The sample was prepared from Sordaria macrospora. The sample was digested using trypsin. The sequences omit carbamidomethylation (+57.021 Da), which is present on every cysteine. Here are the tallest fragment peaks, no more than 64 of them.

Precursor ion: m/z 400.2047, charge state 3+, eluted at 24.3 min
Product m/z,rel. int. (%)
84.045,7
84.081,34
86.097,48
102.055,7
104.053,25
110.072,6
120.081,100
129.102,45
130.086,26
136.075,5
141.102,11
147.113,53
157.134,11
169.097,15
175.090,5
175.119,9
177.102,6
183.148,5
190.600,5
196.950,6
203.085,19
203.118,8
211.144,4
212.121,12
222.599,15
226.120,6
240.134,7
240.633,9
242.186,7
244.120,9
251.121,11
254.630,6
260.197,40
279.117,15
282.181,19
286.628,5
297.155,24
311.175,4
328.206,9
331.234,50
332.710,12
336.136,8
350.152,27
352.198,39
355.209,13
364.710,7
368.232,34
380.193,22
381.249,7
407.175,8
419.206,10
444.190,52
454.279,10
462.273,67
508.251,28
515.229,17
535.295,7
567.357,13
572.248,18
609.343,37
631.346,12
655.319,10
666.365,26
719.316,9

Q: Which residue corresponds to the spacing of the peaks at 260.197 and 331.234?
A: Delta = 71.037; match: alanine (A) (residue mass 71.037).

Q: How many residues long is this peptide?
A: 11 residues in total.

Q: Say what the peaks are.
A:
mz,ion
147.113,y1
260.197,y2
331.234,y3
462.273,y4
609.343,y5
666.365,y6
129.102,y1-H2O
130.086,y1-NH3
242.186,y2-H2O
240.134,b2-H2O
297.155,b3-H2O
444.190,b4-H2O
222.599,b4-H2O++
515.229,b5-H2O
572.248,b6-H2O
286.628,b6-H2O++
719.316,b7-H2O
102.055,a1
175.090,int(MA-CO)
203.085,int(MA)
251.121,int(FM-CO)
279.117,int(FM)
336.136,int(GFM)
350.152,int(FMA)
407.175,int(AGFM)
84.045,immonium E-H2O
84.081,immonium K-NH3
86.097,immonium L/I
104.053,immonium M
120.081,immonium F

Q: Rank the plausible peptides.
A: EKGM[Oxidation]AGFMALK
Certainty: 0.99